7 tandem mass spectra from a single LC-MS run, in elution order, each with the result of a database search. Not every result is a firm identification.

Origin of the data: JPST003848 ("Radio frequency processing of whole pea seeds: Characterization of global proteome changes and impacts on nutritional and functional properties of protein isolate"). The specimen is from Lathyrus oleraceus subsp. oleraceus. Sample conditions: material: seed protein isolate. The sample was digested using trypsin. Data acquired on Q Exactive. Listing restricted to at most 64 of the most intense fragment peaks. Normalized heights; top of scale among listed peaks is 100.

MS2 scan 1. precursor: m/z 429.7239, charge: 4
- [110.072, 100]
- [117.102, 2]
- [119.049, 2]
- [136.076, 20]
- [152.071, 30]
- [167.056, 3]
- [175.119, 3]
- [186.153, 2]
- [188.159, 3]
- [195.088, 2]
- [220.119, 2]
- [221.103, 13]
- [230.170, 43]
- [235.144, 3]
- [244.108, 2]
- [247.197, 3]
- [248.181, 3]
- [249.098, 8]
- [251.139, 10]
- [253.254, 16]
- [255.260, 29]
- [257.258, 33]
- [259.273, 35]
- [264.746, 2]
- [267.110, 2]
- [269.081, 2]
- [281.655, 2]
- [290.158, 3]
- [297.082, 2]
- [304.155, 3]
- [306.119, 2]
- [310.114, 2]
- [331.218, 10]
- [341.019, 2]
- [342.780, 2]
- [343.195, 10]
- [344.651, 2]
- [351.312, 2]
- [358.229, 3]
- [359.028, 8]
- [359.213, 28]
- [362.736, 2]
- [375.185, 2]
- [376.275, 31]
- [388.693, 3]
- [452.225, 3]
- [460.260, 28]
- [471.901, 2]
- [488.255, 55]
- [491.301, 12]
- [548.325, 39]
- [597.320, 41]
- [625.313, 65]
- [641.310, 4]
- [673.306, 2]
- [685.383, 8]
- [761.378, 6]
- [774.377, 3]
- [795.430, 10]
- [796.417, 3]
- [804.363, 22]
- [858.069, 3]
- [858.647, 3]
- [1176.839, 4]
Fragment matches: {"110.07": "immonium H", "136.08": "immonium Y", "195.09": "internal HG", "230.17": "intact tag", "310.11": "internal HGD", "331.22": "a1", "343.20": "y4 2+", "359.21": "b1", "376.28": "y1", "452.23": "b5 2+", "460.26": "a2", "488.26": "b2", "491.30": "y2", "548.33": "y3", "641.31": "b3", "685.38": "y4", "795.43": "y5-H2O", "796.42": "y5-NH3"}
Assignment: [TMT6plex]-EEH[Oxidation]YVQHGDK[TMT6plex]
P(correct): 65%
Runners-up: anything else, probability 35%

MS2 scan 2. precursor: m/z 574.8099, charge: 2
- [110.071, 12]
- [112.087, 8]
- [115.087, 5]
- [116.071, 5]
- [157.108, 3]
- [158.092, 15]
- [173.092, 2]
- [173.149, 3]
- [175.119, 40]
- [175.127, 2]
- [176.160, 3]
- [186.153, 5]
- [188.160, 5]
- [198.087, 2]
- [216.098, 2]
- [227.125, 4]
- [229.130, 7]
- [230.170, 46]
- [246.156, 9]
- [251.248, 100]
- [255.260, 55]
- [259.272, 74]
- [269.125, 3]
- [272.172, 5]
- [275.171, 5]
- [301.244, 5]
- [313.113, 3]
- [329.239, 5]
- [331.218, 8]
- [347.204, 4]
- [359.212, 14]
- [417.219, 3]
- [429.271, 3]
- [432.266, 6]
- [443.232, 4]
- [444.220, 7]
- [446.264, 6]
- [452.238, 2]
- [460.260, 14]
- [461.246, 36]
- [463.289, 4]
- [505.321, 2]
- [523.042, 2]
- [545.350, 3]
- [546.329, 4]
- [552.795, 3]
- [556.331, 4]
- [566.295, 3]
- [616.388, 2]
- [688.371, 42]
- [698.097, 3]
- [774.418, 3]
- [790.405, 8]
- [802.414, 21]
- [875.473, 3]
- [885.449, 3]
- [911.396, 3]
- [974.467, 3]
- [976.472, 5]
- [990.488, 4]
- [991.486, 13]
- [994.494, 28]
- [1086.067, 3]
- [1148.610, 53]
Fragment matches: {"112.09": "immonium R-NH3", "157.11": "y1-H2O", "158.09": "y1-NH3", "175.12": "y1", "229.13": "y2-NH3", "230.17": "intact tag", "246.16": "y2", "331.22": "a1", "347.20": "y3", "359.21": "b1", "432.27": "a2", "443.23": "y4-H2O", "444.22": "y4-NH3", "460.26": "b2", "461.25": "y4", "545.35": "a3", "566.30": "prec-NH3 2+", "688.37": "b4", "774.42": "a5", "790.41": "y7", "802.41": "b5", "885.45": "b6-H2O", "1148.61": "prec"}
Assignment: [TMT6plex]-ETLN[Deamidated]NTAR
P(correct): 99%
Calculated mass: 1147.6036 Da
Error: +1.4 ppm
Bonds covered: 6 of 7
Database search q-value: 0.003

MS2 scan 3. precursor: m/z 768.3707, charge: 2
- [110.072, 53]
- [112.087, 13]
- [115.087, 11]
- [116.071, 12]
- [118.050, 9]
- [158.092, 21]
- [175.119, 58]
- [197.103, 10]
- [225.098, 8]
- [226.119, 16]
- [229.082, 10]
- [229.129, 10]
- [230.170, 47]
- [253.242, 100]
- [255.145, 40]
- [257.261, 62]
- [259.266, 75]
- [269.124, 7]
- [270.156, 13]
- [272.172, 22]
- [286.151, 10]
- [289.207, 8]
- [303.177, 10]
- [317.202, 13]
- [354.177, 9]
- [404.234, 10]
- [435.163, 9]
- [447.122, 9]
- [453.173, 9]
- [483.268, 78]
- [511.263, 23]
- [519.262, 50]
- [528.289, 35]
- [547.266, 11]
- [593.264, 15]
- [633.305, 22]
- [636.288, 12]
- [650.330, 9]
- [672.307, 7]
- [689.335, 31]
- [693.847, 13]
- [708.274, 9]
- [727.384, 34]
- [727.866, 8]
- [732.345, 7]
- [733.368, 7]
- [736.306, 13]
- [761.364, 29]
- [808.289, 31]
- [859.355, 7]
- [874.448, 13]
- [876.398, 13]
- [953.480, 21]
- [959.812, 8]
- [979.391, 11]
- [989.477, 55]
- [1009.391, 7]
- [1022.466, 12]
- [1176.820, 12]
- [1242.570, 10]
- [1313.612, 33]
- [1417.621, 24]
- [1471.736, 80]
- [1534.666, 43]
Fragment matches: {"112.09": "immonium R-NH3", "158.09": "y1-NH3", "175.12": "y1", "230.17": "intact tag", "255.15": "y2-NH3", "272.17": "y2", "289.21": "a1", "317.20": "b1", "404.23": "b2", "483.27": "y4-CH4SO", "519.26": "b3", "547.27": "y4", "633.31": "b4", "733.37": "a5", "761.36": "b5", "874.45": "b6", "953.48": "y8-CH4SO", "989.48": "b7"}
Assignment: [TMT6plex]-SSN[Deamidated]NQLDQM[Oxidation]PR
P(correct): 98%
Calculated mass: 1534.7249 Da
Error: +1.3 ppm
Bonds covered: 9 of 10
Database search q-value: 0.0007

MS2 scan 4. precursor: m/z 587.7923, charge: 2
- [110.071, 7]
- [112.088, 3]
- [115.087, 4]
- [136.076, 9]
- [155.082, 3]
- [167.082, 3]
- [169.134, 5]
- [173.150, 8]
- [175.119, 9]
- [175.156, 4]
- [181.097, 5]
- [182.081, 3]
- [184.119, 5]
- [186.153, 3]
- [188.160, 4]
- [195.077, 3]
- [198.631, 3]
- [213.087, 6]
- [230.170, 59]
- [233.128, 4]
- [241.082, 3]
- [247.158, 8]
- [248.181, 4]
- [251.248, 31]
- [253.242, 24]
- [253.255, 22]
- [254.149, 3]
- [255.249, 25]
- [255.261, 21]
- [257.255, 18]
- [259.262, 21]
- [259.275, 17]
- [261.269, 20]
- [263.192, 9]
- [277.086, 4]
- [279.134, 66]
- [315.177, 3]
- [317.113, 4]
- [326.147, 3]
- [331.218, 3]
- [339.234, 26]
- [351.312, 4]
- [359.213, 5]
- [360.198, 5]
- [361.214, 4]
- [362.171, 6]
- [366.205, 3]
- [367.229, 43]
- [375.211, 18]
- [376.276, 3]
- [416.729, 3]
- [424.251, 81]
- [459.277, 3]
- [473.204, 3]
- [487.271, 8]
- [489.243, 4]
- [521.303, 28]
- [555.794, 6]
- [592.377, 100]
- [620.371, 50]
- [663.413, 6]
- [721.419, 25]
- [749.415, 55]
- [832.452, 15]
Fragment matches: {"110.07": "immonium H", "136.08": "immonium Y", "155.08": "internal GP", "182.08": "y1", "230.17": "intact tag", "254.15": "internal GPV", "277.09": "internal EM[Oxidation]", "279.13": "y2", "339.23": "a1", "362.17": "y3-CH4SO", "366.21": "b5-H2O 2+", "367.23": "b1", "375.21": "b5 2+", "424.25": "b2", "473.20": "internal PVEM[Oxidation]", "521.30": "b3", "555.79": "prec-CH4SO 2+", "592.38": "a4", "620.37": "b4", "721.42": "a5", "749.42": "b5", "832.45": "b6-CH4SO"}
Assignment: [TMT6plex]-HGPVEM[Oxidation]PY
P(correct): 99%
Calculated mass: 1173.5691 Da
Error: +0.8 ppm
Bonds covered: 7 of 7
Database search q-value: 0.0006
Termini: one end was not made by the enzyme

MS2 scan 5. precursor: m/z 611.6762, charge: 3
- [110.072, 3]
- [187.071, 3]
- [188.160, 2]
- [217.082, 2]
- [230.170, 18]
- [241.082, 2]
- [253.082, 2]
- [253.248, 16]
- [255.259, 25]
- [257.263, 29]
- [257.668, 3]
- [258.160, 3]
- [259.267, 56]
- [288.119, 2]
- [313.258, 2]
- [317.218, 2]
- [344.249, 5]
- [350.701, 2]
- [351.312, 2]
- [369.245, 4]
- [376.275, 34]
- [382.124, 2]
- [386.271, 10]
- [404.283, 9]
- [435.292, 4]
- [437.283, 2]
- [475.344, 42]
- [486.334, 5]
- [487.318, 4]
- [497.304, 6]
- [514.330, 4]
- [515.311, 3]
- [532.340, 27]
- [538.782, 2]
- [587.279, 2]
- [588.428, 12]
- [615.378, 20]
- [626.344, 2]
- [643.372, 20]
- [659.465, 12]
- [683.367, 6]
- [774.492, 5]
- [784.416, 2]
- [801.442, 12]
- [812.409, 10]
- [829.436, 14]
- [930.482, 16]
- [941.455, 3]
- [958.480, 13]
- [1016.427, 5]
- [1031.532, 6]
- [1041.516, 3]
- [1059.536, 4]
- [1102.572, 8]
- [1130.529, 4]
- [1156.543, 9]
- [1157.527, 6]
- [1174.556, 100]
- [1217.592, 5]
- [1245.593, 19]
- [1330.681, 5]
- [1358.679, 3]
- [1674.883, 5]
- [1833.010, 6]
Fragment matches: {"187.07": "internal Q[Deamidated]G", "217.08": "internal TD", "230.17": "intact tag", "257.67": "b2 2+", "288.12": "internal TDA", "350.70": "b4 2+", "376.28": "y1", "386.27": "b1", "475.34": "y2", "486.33": "a2", "497.30": "b2-NH3", "514.33": "b2", "588.43": "y3", "615.38": "a3", "626.34": "b3-NH3", "643.37": "b3", "659.47": "y4", "683.37": "b4-NH3", "774.49": "y5", "801.44": "a5", "812.41": "b5-NH3", "829.44": "b5", "930.48": "a6", "941.46": "b6-NH3", "958.48": "b6", "1031.53": "a7", "1041.52": "b7-H2O", "1059.54": "b7", "1156.54": "b8-H2O", "1157.53": "b8-NH3", "1174.56": "b8", "1217.59": "a9", "1245.59": "b9", "1330.68": "a10", "1358.68": "b10", "1833.01": "prec"}
Assignment: [TMT6plex]-RQQ[Deamidated]GEETDAIVK[TMT6plex]
P(correct): 85%
Runners-up: [TMT6plex]-RQ[Deamidated]QGEETDAIVK[TMT6plex], probability 15%
Calculated mass: 1832.0045 Da
Error: +1.2 ppm
Bonds covered: 11 of 11
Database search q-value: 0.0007

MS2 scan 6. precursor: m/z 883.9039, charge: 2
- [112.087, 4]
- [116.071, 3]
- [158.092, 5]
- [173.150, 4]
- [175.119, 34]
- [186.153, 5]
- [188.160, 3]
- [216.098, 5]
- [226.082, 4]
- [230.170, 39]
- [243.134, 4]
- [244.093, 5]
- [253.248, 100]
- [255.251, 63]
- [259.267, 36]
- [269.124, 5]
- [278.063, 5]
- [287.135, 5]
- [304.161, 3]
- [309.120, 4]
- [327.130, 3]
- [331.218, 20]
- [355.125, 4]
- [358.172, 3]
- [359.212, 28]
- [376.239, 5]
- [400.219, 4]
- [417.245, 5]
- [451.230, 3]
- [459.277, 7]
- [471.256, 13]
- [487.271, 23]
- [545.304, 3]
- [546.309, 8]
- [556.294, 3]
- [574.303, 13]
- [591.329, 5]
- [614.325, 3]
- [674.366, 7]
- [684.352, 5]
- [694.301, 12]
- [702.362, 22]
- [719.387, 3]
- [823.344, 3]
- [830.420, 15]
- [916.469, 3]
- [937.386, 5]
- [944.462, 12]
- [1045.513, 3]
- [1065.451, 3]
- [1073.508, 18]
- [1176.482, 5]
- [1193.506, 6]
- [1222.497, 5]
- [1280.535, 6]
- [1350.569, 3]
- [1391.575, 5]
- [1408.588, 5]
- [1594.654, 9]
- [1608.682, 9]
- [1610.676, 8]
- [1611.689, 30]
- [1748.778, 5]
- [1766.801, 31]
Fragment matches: {"112.09": "immonium R-NH3", "158.09": "y1-NH3", "175.12": "y1", "216.10": "internal QS", "226.08": "internal NE-H2O", "230.17": "intact tag", "243.13": "internal LE", "244.09": "internal NE", "278.06": "internal C[+45.9877]Q", "287.14": "y2-NH3", "304.16": "y2", "331.22": "a1", "359.21": "b1", "400.22": "y3-NH3", "417.25": "y3", "459.28": "a2", "487.27": "b2", "545.30": "y4", "546.31": "a3", "556.29": "b3-H2O", "574.30": "b3", "674.37": "a4", "684.35": "b4-H2O", "694.30": "y5", "702.36": "b4", "823.34": "y6", "830.42": "b5", "916.47": "a6", "937.39": "y7", "944.46": "b6", "1045.51": "a7", "1065.45": "y8", "1073.51": "b7", "1176.48": "y9-NH3", "1193.51": "y9", "1222.50": "b8", "1280.54": "y10", "1350.57": "b9", "1391.58": "y11-NH3", "1408.59": "y11", "1766.80": "prec"}
Assignment: [+229.1629]-EQSQQNEC[+45.9877]QLER
P(correct): 40%
Runners-up: anything else, probability 60%

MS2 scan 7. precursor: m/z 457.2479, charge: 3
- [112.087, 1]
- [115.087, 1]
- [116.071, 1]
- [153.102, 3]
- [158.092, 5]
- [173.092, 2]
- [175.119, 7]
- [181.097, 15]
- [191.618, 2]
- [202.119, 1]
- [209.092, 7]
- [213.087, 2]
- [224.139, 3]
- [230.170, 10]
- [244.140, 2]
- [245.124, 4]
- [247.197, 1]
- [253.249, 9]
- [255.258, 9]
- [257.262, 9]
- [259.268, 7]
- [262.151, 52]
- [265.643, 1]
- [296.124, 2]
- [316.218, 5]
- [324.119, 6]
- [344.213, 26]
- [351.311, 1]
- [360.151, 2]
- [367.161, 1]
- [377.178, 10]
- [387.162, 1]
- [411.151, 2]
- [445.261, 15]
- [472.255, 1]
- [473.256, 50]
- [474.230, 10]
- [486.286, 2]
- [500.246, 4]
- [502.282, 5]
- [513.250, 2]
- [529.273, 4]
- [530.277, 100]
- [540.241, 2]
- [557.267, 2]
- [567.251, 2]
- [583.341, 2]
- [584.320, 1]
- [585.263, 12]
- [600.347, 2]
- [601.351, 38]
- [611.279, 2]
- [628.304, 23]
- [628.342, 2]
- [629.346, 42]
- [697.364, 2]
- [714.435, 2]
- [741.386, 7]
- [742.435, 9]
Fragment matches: {"112.09": "immonium R-NH3", "153.10": "internal T[Dehydrated]P-CO", "158.09": "y1-NH3", "175.12": "y1", "181.10": "internal T[Dehydrated]P", "213.09": "internal PD", "230.17": "intact tag", "244.14": "y2-H2O", "245.12": "y2-NH3", "262.15": "y2", "296.12": "internal T[Dehydrated]PD", "316.22": "a1", "344.21": "b1", "360.15": "y3-NH3", "367.16": "internal AT[Dehydrated]PD", "377.18": "y3", "445.26": "a2", "473.26": "b2", "474.23": "y4", "502.28": "a3", "513.25": "b3-NH3", "530.28": "b3", "540.24": "y5-NH3", "557.27": "y5", "601.35": "a4", "611.28": "y6-NH3", "628.30": "y6", "629.35": "b4", "714.44": "a5", "741.39": "y7", "742.44": "b5"}
Assignment: [TMT6plex]-NEGVLAT[Dehydrated]PDSR
P(correct): 90%
Calculated mass: 1368.7200 Da
Error: +1.3 ppm
Bonds covered: 10 of 10
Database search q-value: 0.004